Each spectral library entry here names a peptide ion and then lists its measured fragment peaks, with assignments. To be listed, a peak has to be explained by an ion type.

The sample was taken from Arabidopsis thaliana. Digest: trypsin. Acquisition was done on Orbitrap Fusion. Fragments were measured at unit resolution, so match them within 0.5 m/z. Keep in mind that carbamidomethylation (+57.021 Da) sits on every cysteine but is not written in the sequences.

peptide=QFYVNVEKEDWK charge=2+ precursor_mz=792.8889
129.2; 36 (y1-H2O)
136.2; 32 (Y immonium)
147.3; 25 (y1)
248.3; 39 (a2)
258.2; 18 (b2-H2O)
276.2; 28 (b2)
315.3; 26 (y2-H2O)
333.3; 77 (y2)
421.3; 11 (b3-H2O)
422.2; 22 (b3-NH3)
439.3; 34 (b3)
440.3; 11 (b3 M+1)
448.3; 12 (y3)
521.3; 14 (b4-NH3)
559.5; 12 (y4-H2O)
577.4; 14 (y4)
655.7; 17 (y10++)
783.8; 100 (precursor-H2O++)
834.4; 30 (y6)
835.6; 15 (y6 M+1)
862.4; 13 (b7-H2O)
933.5; 18 (y7)
934.6; 13 (y7 M+1)
1030.6; 14 (y8-NH3)
1047.6; 46 (y8)
1048.5; 26 (y8 M+1)
1146.7; 27 (y9)
1147.7; 18 (y9 M+1)
1234.8; 12 (b10-H2O)
1235.6; 29 (b10-NH3)
1236.6; 20 (b10-NH3 M+1)
1252.7; 18 (b10)
1253.6; 13 (b10 M+1)
1309.7; 38 (y10)
1310.8; 25 (y10 M+1)
ID confidence: 98%

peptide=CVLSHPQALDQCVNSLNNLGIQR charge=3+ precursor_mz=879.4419
133.2; 16 (a1)
175.2; 31 (y1)
232.2; 19 (a2)
260.2; 29 (b2)
303.2; 47 (y2)
416.5; 18 (y3)
473.4; 62 (y4)
474.4; 20 (y4 M+1)
561.6; 19 (b10++)
586.5; 24 (y5)
597.4; 23 (b5)
614.4; 18 (y11++)
625.4; 29 (b11++)
700.5; 41 (y6)
705.5; 45 (b12++)
749.6; 26 (y13-H2O++ or y20-H2O+++)
814.5; 78 (y7)
873.8; 42 (precursor-H2O+++)
927.6; 40 (y8)
928.7; 27 (y8 M+1)
1006.6; 35 (b9)
1007.7; 27 (b9 M+1)
1014.7; 49 (y9)
1015.7; 36 (y9 M+1)
1121.6; 41 (b10)
1128.7; 100 (y10)
1129.7; 45 (y10 M+1)
1227.8; 16 (y11)
1249.8; 25 (b11)
1250.7; 24 (b11 M+1)
ID confidence: 99%

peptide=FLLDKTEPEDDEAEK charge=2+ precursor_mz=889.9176
129.1; 36 (y1-H2O)
147.1; 35 (y1)
233.2; 38 (a2)
244.1; 34 (b2-NH3)
261.2; 64 (b2)
347.2; 29 (y3)
476.2; 31 (y4)
489.4; 25 (b4)
591.3; 22 (y5)
718.5; 36 (b6)
760.1; 63 (y13++)
880.7; 93 (precursor-H2O++)
932.4; 100 (y8)
933.4; 35 (y8 M+1)
1061.5; 32 (y9)
1162.6; 63 (y10)
1163.5; 32 (y10 M+1)
1290.5; 32 (y11)
1405.7; 20 (y12)
ID confidence: 99%